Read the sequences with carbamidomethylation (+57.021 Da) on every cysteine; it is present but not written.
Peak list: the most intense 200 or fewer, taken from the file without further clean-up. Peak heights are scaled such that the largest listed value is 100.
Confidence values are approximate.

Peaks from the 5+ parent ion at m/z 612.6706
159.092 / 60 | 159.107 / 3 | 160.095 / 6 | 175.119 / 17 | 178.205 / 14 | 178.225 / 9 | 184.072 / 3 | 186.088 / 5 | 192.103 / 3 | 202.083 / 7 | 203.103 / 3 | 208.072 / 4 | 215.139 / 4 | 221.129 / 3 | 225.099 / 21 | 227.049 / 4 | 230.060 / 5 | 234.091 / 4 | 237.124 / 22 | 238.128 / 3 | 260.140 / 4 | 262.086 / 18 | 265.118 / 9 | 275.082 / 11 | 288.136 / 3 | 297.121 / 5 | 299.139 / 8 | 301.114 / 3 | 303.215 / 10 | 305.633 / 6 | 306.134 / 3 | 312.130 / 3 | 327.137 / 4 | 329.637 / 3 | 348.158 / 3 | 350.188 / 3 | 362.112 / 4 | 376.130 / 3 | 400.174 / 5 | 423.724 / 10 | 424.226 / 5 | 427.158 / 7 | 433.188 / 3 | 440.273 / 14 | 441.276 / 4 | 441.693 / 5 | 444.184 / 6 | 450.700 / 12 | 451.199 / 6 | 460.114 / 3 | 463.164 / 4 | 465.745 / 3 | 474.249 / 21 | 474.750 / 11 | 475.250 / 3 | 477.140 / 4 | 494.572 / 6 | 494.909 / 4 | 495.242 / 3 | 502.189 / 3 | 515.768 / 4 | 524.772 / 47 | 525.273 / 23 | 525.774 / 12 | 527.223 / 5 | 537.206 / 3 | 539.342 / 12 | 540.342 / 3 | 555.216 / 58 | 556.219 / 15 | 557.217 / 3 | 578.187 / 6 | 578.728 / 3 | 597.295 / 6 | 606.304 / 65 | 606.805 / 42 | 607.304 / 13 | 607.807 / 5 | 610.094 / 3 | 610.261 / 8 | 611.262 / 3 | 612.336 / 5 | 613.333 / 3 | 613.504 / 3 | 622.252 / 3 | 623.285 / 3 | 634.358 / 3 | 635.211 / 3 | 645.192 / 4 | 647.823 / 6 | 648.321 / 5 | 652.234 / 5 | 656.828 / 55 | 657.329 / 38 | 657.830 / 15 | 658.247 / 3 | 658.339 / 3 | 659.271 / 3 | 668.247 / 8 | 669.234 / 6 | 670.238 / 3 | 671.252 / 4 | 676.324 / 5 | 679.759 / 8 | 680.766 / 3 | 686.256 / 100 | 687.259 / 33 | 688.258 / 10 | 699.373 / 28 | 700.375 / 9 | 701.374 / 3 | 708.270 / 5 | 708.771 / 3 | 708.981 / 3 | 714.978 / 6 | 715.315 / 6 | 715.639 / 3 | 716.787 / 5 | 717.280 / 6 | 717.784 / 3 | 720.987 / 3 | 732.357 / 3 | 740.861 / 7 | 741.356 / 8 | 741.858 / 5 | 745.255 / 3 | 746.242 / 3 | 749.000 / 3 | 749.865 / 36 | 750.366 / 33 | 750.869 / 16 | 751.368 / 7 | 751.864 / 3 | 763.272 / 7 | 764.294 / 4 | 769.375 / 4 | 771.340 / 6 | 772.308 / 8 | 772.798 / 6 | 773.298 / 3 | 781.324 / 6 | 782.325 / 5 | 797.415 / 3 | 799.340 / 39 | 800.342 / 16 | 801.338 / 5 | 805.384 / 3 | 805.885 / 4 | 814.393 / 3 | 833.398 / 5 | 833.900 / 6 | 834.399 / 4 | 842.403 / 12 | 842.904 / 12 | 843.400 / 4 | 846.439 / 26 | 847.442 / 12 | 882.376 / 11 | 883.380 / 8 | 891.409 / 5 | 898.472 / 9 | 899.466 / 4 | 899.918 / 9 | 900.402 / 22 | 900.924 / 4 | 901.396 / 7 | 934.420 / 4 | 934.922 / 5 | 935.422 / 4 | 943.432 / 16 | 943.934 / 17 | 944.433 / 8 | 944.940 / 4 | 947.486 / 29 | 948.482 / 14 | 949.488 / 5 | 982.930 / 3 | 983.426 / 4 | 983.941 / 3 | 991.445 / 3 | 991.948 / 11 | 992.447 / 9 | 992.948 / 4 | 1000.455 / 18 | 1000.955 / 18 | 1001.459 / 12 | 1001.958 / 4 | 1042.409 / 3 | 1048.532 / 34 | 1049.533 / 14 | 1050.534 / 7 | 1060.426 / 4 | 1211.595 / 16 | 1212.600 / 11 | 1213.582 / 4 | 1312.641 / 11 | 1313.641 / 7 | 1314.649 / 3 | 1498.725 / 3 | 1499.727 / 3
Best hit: SHSDQMLTCNSDGQWTYTTFCVHKR (firm)
Theoretical neutral mass: 3058.3120 Da; Precursor error: +1.5 ppm; Matched intensity: 85%; Bonds covered: 24 of 24; Measured neutral mass: 3058.317 Da; Order not fixed by the main ion series: none
Explained peaks:
b6	686.26
y9²⁺	606.30
imm. W	159.09
b5	555.22
y10²⁺	656.83
y8²⁺	524.77
y9²⁺ 13C	606.81
b7	799.34
y10²⁺ 13C	657.33
y11²⁺	749.87
y8	1048.53
b6 13C	687.26
y11²⁺ 13C	750.37
y7	947.49
y5	699.37
y6	846.44
y8²⁺ 13C	525.27
internal TY-CO	237.12
y7²⁺	474.25
b2	225.10
internal TC	262.09
y16²⁺ 13C	1000.96
y16²⁺	1000.46
y15²⁺ 13C	943.93
y1	175.12
y15²⁺	943.43
y11²⁺ 13C2	750.87
y9	1211.60
b7 13C	800.34
b5 13C	556.22
y10²⁺ 13C2	657.83
y3	440.27
y8 13C	1049.53
y7 13C	948.48
y9²⁺ 13C2	607.30
b8²⁺	450.70
y13²⁺	842.40
y8²⁺ 13C2	525.77
y6 13C	847.44
y16²⁺ 13C2	1001.46
y4	539.34
y13²⁺ 13C	842.90
y16-NH3²⁺	991.95
y9 13C	1212.60
b8-H2O	882.38
y10	1312.64
y7²⁺ 13C	474.75
internal CN	275.08
b6 13C2	688.26
y6²⁺	423.72
y2	303.22
internal TY	265.12
y5 13C	700.38
y16-NH3²⁺ 13C	992.45
y14²⁺	899.92
y11-NH3²⁺	741.36
b6-H2O	668.25
b14-H2O²⁺	772.31
b12-H2O²⁺	679.76
b8-H2O 13C	883.38
y15²⁺ 13C2	944.43
b4	427.16
y10 13C	1313.64
y8 13C2	1050.53
y11-H2O²⁺	740.86
internal NS	202.08
y11²⁺ 13C3	751.37
b14-NH3²⁺	772.80
b6-NH3	669.23
y9-H2O²⁺	597.30
y10-H2O²⁺	647.82
b7-H2O	781.32
imm. W 13C	160.10
b13²⁺	717.28
internal WTY	451.20
y13-NH3²⁺	833.90
b7 13C2	801.34
b7²⁺	400.17
y14-NH3²⁺	891.41
y9²⁺ 13C3	607.81
y11-NH3²⁺ 13C	741.86
b8-H2O²⁺	441.69
a5	527.22
y15-NH3²⁺	934.92
b7-H2O 13C	782.33
y6²⁺ 13C	424.23
y7 13C2	949.49
internal GQ	186.09
y10-H2O²⁺ 13C	648.32
y13-H2O²⁺	833.40
b13-H2O²⁺	708.27
y15-NH3²⁺ 13C	935.42
internal CNS	362.11
y12-NH3²⁺ 13C	805.89
y3 13C	441.28
y16-NH3²⁺ 13C2	992.95
y8-H2O²⁺	515.77
y15²⁺ 13C3	944.94
y13²⁺ 13C2	843.40
internal WT-CO	260.14
y13-NH3²⁺ 13C	834.40
y16²⁺ 13C3	1001.96
internal CNSD	477.14
internal TCNS	463.16
b9	1060.43
y15-H2O²⁺	934.42
internal LT	215.14
internal TC-CO	234.09
b5-H2O	537.21
b9-H2O	1042.41
b5 13C2	557.22
y5 13C2	701.37
internal DGQ	301.11
internal TY-CO 13C	238.13
b3	312.13
internal NS-H2O	184.07
y10 13C2	1314.65
y11	1498.73
internal TCN	376.13
b14-NH3²⁺ 13C	773.30
b11-H2O²⁺	622.25
y24³⁺	991.45
internal TT	203.10
internal WT	288.14
internal WTY-H2O	433.19
y4 13C	540.34
y5²⁺	350.19
y12-NH3²⁺	805.38
b13-H2O²⁺ 13C	708.77
y11 13C	1499.73
b10-H2O²⁺	578.73
b13²⁺ 13C	717.78
b6-NH3 13C	670.24
y7²⁺ 13C2	475.25

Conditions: The sample was sourced from Macaca mulatta. The sample was digested using trypsin. Instrument: Orbitrap Fusion Lumos, HCD.